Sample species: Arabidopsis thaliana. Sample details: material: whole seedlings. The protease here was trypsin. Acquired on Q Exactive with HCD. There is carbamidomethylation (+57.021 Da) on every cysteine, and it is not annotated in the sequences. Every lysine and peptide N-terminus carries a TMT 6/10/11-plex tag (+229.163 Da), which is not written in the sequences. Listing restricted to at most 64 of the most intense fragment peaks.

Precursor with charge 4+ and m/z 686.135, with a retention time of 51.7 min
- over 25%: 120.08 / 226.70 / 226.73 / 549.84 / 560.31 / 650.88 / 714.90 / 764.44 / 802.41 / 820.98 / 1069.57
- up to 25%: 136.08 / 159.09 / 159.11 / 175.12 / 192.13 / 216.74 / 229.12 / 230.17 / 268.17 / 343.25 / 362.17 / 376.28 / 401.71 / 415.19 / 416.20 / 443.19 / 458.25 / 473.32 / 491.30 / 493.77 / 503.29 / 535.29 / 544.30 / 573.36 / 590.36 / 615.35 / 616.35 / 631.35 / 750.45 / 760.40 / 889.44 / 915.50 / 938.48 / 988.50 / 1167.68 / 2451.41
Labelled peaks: 175.12 = y1 +R | 503.29 = y5 | 560.31 = y6 +G | 631.35 = y7 +A | 760.40 = y8 +E | 889.44 = y9 +E | 988.50 = y10 +V | 343.25 = b1 +L | 549.84 = b5^2+ | 615.35 = b6^2+ +M | 650.88 = b7^2+ +A | 714.90 = b9^2+ +AG | 764.44 = b10^2+ +V | 820.98 = b11^2+ +L | 229.12 = internal VE | 159.09 = W immonium | 230.17 = intact tag
Suggested sequence: LKPWDMAAGVLIVEEAGGAVTR (99%)
Modified residues: only the fixed ones | Formula: C118[13C]8H207N29[15N]2O34S | Share of listed intensity explained: 47% | Bonds covered: 14 of 21 | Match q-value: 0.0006 | Stretches of unproven order: K2-D5, A8-G9, G18-T21